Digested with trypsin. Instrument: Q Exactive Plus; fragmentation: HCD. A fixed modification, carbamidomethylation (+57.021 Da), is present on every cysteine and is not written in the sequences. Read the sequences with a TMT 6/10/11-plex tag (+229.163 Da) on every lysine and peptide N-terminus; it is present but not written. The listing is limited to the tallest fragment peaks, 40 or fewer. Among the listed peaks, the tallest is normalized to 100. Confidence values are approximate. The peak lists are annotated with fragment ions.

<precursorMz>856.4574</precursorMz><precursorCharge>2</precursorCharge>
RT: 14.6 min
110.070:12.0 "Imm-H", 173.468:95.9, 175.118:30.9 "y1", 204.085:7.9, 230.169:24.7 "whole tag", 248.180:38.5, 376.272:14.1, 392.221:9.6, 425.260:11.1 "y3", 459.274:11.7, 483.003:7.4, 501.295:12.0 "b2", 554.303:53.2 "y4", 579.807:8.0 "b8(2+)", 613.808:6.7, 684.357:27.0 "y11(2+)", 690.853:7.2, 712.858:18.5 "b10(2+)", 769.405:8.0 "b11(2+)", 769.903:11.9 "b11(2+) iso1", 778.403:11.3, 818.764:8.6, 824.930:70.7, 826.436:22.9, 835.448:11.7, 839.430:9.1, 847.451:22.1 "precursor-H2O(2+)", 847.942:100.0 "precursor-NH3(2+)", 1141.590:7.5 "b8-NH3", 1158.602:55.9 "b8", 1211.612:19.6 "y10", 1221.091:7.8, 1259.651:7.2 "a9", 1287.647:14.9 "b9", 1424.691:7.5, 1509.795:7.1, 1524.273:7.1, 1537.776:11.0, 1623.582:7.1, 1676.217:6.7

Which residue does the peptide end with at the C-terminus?
R, arginine.

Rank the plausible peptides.
1. DRPLQGFDEHIR - 0.98

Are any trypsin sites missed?
There are none.

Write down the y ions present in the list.
y1, y3, y4, y10 and y11.

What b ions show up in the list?
b2, b8, b9, b10 and b11.

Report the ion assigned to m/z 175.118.
What appears at m/z 175.118 is y1, namely the last residue (R), charge 1+.